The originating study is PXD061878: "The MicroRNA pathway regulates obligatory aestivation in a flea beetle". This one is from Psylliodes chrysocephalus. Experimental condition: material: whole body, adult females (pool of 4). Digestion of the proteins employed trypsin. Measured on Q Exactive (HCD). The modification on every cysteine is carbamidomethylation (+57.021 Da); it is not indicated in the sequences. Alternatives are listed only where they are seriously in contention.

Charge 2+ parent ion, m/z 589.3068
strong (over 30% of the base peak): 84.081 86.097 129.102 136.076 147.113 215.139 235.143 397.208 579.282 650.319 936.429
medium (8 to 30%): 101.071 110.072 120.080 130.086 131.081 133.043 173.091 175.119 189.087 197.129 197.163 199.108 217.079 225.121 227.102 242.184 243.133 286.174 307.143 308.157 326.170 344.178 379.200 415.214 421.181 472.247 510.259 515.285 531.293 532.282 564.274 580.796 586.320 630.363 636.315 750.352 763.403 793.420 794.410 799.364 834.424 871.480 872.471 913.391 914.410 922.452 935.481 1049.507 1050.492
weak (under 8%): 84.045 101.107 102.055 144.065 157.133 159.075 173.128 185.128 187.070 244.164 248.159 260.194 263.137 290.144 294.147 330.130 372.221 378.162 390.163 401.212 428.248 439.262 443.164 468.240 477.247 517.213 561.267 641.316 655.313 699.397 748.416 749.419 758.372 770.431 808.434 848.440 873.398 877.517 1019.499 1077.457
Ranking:
1. KLGEWSGLCK, 95%
Mods: only the fixed ones; Chemical formula: C52H84N14O15S; Theoretical neutral mass: 1176.5961 Da; Mass error: +2.5 ppm; Intensity explained: 31%; From protein: 40S ribosomal protein S12 (PSYICH_LOCUS11156, A0A9P0D6X1); Location: 93-102; Order taken from the database: G3-E4
Annotation: 129.102 is y_1-H2O, 84.081 is immonium K-NH3, 86.097 is immonium L/I, 936.429 is y_8, 147.113 is y_1, 307.143 is y_2, 580.796 is precursor-NH3^2, 1049.507 is y_9, 133.043 is immonium C(cam), 871.480 is b_8, 130.086 is y_1-NH3, 750.352 is y_6, 242.184 is b_2, 564.274 is y_5, 101.107 is a_1, 84.045 is immonium E-H2O, 102.055 is immonium E, 477.247 is y_4, 428.248 is b_4, 758.372 is b_7